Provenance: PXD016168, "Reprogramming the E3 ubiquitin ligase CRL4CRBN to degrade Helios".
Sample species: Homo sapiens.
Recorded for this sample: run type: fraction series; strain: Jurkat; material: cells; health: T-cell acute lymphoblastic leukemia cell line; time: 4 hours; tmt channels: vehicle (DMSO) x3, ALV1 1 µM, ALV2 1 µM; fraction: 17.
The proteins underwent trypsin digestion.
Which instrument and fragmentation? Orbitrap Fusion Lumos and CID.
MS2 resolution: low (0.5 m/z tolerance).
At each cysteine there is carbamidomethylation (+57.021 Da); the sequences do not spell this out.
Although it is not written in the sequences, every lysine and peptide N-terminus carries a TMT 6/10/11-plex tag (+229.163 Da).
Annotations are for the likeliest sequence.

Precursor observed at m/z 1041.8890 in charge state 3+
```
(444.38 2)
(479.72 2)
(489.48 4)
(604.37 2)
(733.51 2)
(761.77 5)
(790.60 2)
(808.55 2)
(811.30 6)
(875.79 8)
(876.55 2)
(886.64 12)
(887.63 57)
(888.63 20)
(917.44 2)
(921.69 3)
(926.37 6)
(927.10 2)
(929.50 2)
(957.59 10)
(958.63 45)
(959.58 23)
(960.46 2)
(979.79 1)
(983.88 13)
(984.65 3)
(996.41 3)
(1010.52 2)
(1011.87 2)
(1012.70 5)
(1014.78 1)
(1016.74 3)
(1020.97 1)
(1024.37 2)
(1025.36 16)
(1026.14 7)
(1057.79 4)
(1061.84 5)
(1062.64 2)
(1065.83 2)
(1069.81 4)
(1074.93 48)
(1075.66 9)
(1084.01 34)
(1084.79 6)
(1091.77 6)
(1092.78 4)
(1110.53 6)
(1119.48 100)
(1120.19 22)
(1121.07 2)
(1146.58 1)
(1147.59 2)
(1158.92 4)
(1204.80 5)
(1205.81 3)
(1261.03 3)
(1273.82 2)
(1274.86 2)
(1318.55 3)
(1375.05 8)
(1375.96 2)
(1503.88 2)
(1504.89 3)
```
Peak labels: 444.38 y(6)++, 489.48 y(2), 761.77 b(12)++, 808.55 b(5), 811.30 b(13)++, 875.79 b(14)++, 887.63 y(6), 888.63 y(6) isotope, 921.69 b(6), 926.37 b(15)++, 958.63 y(7), 959.58 y(7) isotope, 983.88 b(16)++, 1025.36 b(17)-H2O++, 1057.79 y(8), 1074.93 b(18)-H2O++, 1084.01 b(18)++, 1091.77 b(8), 1092.78 b(8) isotope, 1119.48 b(19)++, 1204.80 b(9), 1205.81 b(9) isotope, 1261.03 b(22)++, 1318.55 b(23)++, 1375.05 b(24)++, 1504.89 b(12)-NH3
Matches:
#1 HNVEVLGILSDDVETDTVAPGEN[+0.9840]LK, probability 0.98
Error: +2.0 ppm | Taxon: Homo sapiens | Observed mass: 3122.645 Da | Residues the ladder does not order: H1-V5, G7-I8, S10-D12, P20-E22